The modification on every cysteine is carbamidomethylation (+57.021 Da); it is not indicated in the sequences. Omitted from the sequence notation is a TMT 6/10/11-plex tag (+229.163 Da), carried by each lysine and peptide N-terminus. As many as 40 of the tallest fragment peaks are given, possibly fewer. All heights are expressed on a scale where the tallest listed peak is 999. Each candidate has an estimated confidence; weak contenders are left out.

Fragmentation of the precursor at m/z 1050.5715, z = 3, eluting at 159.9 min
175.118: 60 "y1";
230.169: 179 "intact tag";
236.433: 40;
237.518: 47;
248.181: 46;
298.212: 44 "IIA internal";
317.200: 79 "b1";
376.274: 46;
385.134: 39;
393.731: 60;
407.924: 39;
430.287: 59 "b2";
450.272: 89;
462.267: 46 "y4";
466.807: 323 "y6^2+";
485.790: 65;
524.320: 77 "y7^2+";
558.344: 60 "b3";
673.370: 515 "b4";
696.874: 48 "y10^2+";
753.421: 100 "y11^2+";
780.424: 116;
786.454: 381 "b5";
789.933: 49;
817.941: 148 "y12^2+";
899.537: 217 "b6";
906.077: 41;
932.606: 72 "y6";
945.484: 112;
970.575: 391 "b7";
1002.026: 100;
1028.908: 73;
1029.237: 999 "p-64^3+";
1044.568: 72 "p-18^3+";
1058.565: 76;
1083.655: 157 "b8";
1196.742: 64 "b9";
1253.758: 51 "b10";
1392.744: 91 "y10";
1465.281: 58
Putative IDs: {"SLQDIIAILGM[Oxidation]DELSEEDKLTVSR": "99%"}
Modified residues: oxidation on M11
Formula: C130[13C]8H235N31[15N]2O47S
Calculated mass: 3148.6943 Da
Error: -0.5 ppm
Observed mass: 3148.693 Da
Order not fixed by the main ion series: M11-D12, S15-E17, K19-L20, T21-S23

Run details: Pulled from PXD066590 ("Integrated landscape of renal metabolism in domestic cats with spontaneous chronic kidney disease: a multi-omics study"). Source organism: Felis catus. Recorded for this sample: material: kidney cortex. The peptides come from proteins digested with trypsin. Acquired on Orbitrap Fusion Lumos.